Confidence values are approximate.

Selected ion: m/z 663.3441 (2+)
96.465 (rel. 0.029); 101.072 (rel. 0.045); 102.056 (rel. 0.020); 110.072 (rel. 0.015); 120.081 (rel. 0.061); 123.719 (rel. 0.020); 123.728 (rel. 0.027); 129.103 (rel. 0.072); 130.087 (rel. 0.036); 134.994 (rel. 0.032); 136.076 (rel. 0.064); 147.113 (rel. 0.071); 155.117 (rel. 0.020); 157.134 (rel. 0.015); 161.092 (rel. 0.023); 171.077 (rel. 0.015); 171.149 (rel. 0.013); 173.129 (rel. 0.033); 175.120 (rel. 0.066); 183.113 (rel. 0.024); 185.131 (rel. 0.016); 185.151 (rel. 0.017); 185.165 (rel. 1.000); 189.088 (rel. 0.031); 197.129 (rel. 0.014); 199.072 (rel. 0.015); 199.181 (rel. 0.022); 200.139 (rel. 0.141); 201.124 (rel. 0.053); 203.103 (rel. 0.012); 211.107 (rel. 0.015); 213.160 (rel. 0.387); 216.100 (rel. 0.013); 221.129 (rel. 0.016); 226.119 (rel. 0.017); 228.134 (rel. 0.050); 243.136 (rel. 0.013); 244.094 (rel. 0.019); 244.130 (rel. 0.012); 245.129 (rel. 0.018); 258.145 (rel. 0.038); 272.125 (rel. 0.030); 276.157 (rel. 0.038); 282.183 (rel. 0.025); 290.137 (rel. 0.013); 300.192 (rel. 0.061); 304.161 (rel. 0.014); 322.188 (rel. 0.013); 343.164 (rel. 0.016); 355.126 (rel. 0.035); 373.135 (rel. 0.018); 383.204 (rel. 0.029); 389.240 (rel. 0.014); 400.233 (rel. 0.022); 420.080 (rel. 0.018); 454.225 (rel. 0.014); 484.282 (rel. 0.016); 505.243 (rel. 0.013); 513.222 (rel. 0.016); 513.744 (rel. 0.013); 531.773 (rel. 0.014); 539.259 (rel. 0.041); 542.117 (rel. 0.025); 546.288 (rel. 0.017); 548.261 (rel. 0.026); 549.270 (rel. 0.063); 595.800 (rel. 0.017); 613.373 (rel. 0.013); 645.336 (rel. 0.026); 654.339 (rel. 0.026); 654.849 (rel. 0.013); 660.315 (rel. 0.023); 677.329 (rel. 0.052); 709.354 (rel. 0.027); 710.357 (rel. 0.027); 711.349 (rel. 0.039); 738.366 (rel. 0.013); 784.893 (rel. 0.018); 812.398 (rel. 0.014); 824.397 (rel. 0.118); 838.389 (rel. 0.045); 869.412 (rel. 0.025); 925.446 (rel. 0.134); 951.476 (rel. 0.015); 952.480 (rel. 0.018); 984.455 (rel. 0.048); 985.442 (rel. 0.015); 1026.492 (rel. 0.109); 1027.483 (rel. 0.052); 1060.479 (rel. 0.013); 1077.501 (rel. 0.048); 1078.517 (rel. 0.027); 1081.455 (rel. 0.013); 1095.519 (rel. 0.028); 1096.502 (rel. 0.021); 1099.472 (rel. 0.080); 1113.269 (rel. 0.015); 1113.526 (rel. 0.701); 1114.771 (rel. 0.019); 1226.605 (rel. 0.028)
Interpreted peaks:
Q immonium	101.07
E immonium	102.06
F immonium	120.08
y1-H2O	129.10
y1-NH3	130.09
y1	147.11
int(ST-CO)	161.09
int(ST-H2O)	171.08
int(IS-CO)	173.13
int(IS-H2O)	183.11
a2	185.17
int(ST)	189.09
int(IS)	201.12
int(TT)	203.10
b2	213.16
int(IE)	243.14
y2-H2O	258.15
int(STT-H2O)	272.13
y2	276.16
b3-H2O	282.18
int(STT)	290.14
b3	300.19
y3	389.24
y7-H2O++	454.23
y9-H2O++	548.26
y4	549.27
prec-H2O++	654.34
y5	677.33
y6	824.40
y7	925.45
y8	1026.49
y9-H2O	1095.52
y9-NH3	1096.50
y9	1113.53
y10	1226.61
Candidate peptides:
1. VISTTFQC[Carbamidomethyl]IEK | very high
Matched intensity: 67% | Taxon: Pristionchus pacificus | Observed mass: 1324.674 Da
Probably mixed in: EDQIEYLEER, charge 2, m/z 662.31; its peaks: y1 175.12, y2 304.16, b3 373.14, y4 546.29, y5 709.35, y6 838.39, y7 951.48

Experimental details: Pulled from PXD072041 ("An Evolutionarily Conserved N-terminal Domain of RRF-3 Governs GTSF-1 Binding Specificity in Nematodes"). Organisms in this study: Caenorhabditis briggsae and Pristionchus pacificus. Recorded for this sample: material: whole animals (gravid adults); genotype: wild type; treatment: IgG control (rabbit IgG); time: adult; extract: immunoprecipitation. The digestion used trypsin. The peptide ions were fragmented by HCD; the mass spectrometer was Q Exactive Plus.